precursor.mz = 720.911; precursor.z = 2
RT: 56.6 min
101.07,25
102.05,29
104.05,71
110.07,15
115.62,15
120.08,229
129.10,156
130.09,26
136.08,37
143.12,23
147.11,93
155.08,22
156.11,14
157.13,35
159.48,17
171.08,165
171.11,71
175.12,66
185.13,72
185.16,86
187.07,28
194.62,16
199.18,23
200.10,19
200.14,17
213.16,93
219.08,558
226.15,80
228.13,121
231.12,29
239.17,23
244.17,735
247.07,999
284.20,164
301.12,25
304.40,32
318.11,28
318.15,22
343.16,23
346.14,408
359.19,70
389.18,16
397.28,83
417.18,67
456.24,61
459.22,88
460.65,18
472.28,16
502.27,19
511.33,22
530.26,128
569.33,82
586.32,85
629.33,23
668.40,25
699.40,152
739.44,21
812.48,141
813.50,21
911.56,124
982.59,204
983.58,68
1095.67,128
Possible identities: unassigned
Precursor neutral mass: 1439.807 Da

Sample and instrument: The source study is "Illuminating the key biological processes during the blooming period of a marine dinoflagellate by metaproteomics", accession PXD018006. The sample was obtained from Prorocentrum donghaiense. Sample details: material: cells (field phytoplankton); setting: coastal sea, dinoflagellate bloom area; extract: tryptic peptides, high-pH reversed-phase fraction. Proteins were cut into peptides with trypsin. Instrument = Q Exactive HF; fragmentation = HCD.